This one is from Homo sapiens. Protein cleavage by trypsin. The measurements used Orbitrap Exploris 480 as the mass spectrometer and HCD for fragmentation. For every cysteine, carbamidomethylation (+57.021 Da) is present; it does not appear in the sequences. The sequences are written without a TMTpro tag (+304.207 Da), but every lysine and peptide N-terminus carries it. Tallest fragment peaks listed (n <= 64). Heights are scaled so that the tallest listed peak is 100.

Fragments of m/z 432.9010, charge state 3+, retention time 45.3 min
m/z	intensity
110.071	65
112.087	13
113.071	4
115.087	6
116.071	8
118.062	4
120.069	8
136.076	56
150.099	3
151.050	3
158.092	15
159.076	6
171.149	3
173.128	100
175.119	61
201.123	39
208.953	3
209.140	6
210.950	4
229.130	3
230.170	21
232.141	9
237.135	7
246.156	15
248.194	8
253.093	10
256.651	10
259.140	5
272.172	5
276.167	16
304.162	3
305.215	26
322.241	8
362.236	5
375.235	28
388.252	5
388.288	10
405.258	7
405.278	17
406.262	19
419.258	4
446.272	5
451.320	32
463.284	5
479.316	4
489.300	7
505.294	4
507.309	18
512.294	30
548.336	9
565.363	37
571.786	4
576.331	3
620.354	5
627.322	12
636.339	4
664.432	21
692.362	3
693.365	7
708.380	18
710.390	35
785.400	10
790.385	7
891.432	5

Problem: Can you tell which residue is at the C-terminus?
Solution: Arginine [R].

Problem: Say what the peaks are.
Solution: 110.071 = immonium H | 112.087 = immonium R-NH3 | 136.076 = immonium Y | 158.092 = y1-NH3 | 175.119 = y1 | 256.651 = y4²⁺ | 259.140 = y2-NH3 | 276.167 = y2 | 305.215 = intact tag | 375.235 = y3 | 406.262 = b1 | 479.316 = a2 | 489.300 = b2-H2O | 507.309 = b2 | 512.294 = y4 | 627.322 = y5 | 785.400 = b4 | 790.385 = y6 | 891.432 = y7

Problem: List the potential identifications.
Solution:
* TTYDHVTR - very strong, 99%

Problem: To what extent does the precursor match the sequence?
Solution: +1.3 ppm, based on a calculated m/z of 432.9004.